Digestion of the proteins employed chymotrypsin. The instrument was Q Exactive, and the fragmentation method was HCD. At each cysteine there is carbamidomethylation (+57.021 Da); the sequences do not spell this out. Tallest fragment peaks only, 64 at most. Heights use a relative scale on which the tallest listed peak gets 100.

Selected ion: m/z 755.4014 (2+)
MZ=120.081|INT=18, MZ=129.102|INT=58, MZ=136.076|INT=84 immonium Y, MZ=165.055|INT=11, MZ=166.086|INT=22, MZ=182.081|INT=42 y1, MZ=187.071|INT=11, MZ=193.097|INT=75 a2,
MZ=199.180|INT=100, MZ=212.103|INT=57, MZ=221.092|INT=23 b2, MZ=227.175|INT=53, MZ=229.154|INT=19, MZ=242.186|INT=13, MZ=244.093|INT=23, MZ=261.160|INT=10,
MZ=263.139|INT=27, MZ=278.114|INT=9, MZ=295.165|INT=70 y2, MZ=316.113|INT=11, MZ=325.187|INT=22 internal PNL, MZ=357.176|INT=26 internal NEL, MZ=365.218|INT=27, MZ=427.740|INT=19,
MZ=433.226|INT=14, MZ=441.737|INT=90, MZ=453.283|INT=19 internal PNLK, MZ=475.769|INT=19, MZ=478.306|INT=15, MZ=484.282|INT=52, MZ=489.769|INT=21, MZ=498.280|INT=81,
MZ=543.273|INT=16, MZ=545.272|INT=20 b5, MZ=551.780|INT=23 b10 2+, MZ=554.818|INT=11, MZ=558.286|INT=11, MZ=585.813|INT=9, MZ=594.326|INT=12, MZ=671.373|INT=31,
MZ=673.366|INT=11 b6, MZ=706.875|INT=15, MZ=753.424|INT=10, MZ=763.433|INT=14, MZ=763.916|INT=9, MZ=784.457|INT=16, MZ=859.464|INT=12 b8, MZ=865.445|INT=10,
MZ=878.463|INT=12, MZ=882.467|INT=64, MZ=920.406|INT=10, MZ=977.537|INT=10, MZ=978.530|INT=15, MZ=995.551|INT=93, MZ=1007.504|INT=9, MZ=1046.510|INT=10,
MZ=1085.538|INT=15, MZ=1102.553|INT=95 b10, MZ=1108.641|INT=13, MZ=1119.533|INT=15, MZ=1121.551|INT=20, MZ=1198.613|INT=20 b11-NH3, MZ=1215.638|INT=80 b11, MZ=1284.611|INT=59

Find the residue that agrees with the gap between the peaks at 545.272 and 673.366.
The spacing comes out at 128.094. That corresponds to lysine (K), residue mass 128.095.

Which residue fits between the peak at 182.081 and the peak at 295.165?
The difference is 113.084, which corresponds to leucine or isoleucine (L/I), residue mass 113.084.

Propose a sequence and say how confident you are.
GYPNLKSVNELIY
ID confidence: confident

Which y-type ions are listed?
y1 and y2.

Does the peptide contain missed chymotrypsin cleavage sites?
2, C-terminal to L5 and L11.

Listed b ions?
b2, b5, b6, b8, b10 and b11.